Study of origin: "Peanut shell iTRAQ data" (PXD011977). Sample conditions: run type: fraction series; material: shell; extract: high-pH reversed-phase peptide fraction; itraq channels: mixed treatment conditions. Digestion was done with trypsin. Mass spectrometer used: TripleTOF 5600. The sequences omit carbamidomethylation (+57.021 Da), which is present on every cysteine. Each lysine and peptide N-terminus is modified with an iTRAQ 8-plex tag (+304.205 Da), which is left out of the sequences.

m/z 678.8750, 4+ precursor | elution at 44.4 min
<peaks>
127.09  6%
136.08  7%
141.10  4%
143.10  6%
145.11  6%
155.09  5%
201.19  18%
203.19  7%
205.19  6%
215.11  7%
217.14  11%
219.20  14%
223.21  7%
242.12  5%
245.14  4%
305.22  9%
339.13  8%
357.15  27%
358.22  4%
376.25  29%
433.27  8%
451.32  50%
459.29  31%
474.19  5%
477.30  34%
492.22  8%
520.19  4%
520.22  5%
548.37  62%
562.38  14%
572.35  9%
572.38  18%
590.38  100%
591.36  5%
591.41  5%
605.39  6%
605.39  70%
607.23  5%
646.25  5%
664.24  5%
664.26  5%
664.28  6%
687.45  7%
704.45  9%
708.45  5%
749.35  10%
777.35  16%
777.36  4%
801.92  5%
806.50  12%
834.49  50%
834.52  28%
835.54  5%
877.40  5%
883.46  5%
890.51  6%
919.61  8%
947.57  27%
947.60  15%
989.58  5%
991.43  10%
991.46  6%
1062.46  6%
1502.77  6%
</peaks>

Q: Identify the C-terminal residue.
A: Lysine, i.e. K.

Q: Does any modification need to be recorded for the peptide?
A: No, none to report.

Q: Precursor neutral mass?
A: First m/z − 1.00728, then × 4: 2711.471 Da.

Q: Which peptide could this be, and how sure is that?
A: ATLPFIPGSDYSGIVDAVGPK, 99%

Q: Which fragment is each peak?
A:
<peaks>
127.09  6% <n/a>
136.08  7% <imm(Y)>
141.10  4% <n/a>
143.10  6% <n/a>
145.11  6% <n/a>
155.09  5% <n/a>
201.19  18% <n/a>
203.19  7% <n/a>
205.19  6% <n/a>
215.11  7% <n/a>
217.14  11% <n/a>
219.20  14% <n/a>
223.21  7% <n/a>
242.12  5% <n/a>
245.14  4% <n/a>
305.22  9% <n/a>
339.13  8% <n/a>
357.15  27% <n/a>
358.22  4% <n/a>
376.25  29% <b1>
433.27  8% <n/a>
451.32  50% <y1>
459.29  31% <b2-H2O>
474.19  5% <n/a>
477.30  34% <b2>
492.22  8% <n/a>
520.19  4% <n/a>
520.22  5% <n/a>
548.37  62% <y2>
562.38  14% <a3>
572.35  9% <n/a>
572.38  18% <b3-H2O>
590.38  100% <b3>
591.36  5% <n/a>
591.41  5% <n/a>
605.39  6% <n/a>
605.39  70% <y3>
607.23  5% <internal PGSDYS>
646.25  5% <n/a>
664.24  5% <n/a>
664.26  5% <n/a>
664.28  6% <n/a>
687.45  7% <b4>
704.45  9% <y4>
708.45  5% <n/a>
749.35  10% <n/a>
777.35  16% <n/a>
777.36  4% <n/a>
801.92  5% <n/a>
806.50  12% <n/a>
834.49  50% <b5>
834.52  28% <n/a>
835.54  5% <n/a>
877.40  5% <n/a>
883.46  5% <y15++>
890.51  6% <y6>
919.61  8% <n/a>
947.57  27% <n/a>
947.60  15% <b6>
989.58  5% <y7>
991.43  10% <n/a>
991.46  6% <n/a>
1062.46  6% <n/a>
1502.77  6% <n/a>
</peaks>

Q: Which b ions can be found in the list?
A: b1, b2, b3, b4, b5 and b6.

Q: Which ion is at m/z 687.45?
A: The ion b4 accounts for m/z 687.45: the first 4 residues (ATLP), charge 1+.